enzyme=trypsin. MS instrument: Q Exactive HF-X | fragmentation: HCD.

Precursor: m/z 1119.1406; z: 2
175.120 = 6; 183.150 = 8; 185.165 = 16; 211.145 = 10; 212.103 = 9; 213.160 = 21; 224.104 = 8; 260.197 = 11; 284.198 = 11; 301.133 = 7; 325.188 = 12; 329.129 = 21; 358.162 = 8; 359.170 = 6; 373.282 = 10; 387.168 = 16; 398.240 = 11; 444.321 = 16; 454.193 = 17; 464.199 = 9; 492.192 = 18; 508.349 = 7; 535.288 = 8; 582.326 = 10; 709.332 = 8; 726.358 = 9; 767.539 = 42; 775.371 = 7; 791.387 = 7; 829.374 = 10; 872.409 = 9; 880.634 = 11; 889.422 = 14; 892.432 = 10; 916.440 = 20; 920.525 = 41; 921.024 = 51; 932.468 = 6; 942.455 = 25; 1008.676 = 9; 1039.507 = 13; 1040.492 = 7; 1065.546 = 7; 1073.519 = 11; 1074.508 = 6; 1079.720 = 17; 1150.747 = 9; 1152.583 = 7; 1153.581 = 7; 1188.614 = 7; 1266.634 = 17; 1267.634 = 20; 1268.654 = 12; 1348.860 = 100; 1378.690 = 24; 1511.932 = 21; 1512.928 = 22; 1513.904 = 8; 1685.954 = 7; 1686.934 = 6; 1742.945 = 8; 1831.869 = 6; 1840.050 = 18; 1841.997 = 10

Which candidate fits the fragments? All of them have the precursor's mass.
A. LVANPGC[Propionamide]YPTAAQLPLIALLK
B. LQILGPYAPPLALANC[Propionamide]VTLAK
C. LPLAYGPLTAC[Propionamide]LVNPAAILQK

Which one? A, LVANPGC[Propionamide]YPTAAQLPLIALLK. b and y ions matched in the spectrum: 18 for A, 0 for B and 1 for C.

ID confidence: probable
Peak labels:
183.150 → int(LP-CO)
185.165 → a2
211.145 → int(LP)
212.103 → int(NP)
213.160 → b2
260.197 → y2
284.198 → b3
329.129 → int(PGC[Propionamide])
373.282 → y3
398.240 → b4
444.321 → y4
492.192 → int(PGC[Propionamide]Y)
508.349 → int(PLIAL)
535.288 → b6-NH3
582.326 → int(PTAAQL)
709.332 → b7-NH3
726.358 → b7
767.539 → y7
872.409 → b8-NH3
880.634 → y8
889.422 → b8
920.525 → y17++
921.024 → y17++ 13C
1008.676 → y9
1079.720 → y10
1150.747 → y11
1348.860 → y13
1511.932 → y14
1512.928 → y14 13C
1685.954 → y15
1840.050 → y17